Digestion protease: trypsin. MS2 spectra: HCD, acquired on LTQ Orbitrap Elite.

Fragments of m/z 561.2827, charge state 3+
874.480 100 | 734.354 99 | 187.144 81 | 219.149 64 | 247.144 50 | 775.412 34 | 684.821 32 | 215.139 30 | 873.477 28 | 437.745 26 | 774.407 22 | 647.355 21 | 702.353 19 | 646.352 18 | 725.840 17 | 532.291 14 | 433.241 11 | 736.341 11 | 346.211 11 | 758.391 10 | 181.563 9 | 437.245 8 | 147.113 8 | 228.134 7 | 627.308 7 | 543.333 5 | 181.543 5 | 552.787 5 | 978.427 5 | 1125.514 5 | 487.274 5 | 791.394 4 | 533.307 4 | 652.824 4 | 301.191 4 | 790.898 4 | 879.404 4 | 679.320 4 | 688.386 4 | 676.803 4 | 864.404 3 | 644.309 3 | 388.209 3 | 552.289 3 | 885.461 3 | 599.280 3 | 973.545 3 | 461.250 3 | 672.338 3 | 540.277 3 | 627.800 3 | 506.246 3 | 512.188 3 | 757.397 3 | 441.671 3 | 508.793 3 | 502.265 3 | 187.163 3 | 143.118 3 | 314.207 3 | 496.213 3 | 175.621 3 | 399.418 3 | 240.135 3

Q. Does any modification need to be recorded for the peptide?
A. Yes. To be listed: oxidation on M10.

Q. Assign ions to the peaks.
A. 461.250 = y4 | 532.291 = y5 | 679.320 = y6 | 736.341 = y7 | 864.404 = y8 | 1125.514 = y10 | 627.308 = y11^2 | 684.821 = y12^2 | 734.354 = y13^2 | 790.898 = y14^2 | 215.139 = b2 | 314.207 = b3 | 502.265 = b9^2 | 652.824 = y12-CH4SO^2 | 702.353 = y13-CH4SO^2 | 725.840 = y13-NH3^2 | 187.144 = a2 | 791.394 = y14^2 iso1

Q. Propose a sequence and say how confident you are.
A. TLVDKFNQGM(+15.99)ANTAR
Est. probability: 99%
Likely also present: FVVQNVSAQK (2+), giving 147.113 = y1 | 247.144 = b2 | 346.211 = b3 | 433.241 = y4 | 646.352 = y6 | 774.407 = y7 | 873.477 = y8